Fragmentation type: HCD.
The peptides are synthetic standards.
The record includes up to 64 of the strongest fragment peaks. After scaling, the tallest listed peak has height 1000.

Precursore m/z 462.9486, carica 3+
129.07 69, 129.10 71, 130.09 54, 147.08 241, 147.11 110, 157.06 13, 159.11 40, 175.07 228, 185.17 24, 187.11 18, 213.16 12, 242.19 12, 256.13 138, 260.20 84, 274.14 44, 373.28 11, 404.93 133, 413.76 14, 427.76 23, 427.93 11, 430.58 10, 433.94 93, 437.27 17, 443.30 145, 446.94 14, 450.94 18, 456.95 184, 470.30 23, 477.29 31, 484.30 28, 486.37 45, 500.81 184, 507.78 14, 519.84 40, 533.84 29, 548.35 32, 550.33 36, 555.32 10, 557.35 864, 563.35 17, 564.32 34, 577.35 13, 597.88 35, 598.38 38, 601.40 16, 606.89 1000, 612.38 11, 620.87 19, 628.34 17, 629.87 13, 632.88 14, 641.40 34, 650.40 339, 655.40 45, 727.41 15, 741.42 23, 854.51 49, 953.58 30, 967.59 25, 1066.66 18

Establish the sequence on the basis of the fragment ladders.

The neutral mass calculated from the precursor m/z 462.9486 and charge 3+ is 1385.824 Da.

y series from the C-terminal end, starting value H2O + H+ (19.018):
y1 147.11: +128.09 = K
y2 260.20: +113.09 = L/I
y3 373.28: +113.08 = L/I
y4 486.37: +113.09 = L/I
y5 601.40: +115.03 = D
MH+ - last y ion: 785.43 = a stretch of undetermined residues

The b series goes from the N-terminus, and its starting value is a proton (1.007):
b2 175.07: +174.06 = possibly S + S
b3 274.14: +99.07 = V

b 274.14 plus y 601.40 differs from the neutral mass plus two protons by 512.30 = a stretch of undetermined residues

So far the sequence reads [174.06 Da]V[512.30 Da]DLLLK, with masses in place of the unread parts. Leu and Ile weigh the same, so both are written L.

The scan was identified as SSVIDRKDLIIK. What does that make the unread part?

174.06 = SS (calculated 174.064)
512.30 = IDRK (calculated 512.307)
Whole peptide: calculated 1385.824 Da, measured 1385.824.

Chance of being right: 99%
Peaks accounted for:
- 129.10: y1-H2O
- 130.09: y1-NH3
- 147.08: a2
- 147.11: y1
- 157.06: b2-H2O
- 159.11: int SV-CO
- 175.07: b2
- 185.17: int VI-CO
- 187.11: int SV
- 213.16: int VI
- 242.19: y2-H2O
- 256.13: b3-H2O
- 260.20: y2
- 274.14: b3
- 373.28: y3
- 404.93: y10(3+)
- 433.94: y11(3+)
- 443.30: y7(2+)
- 456.95: precursor-H2O(3+)
- 486.37: y4
- 500.81: y8(2+)
- 507.78: b9(2+)
- 548.35: y9-H2O(2+)
- 555.32: b10-H2O(2+)
- 557.35: y9(2+)
- 564.32: b10(2+)
- 597.88: y10-H2O(2+)
- 598.38: y10-NH3(2+)
- 601.40: y5
- 606.89: y10(2+)
- 620.87: b11(2+)
- 641.40: y11-H2O(2+)
- 650.40: y11(2+)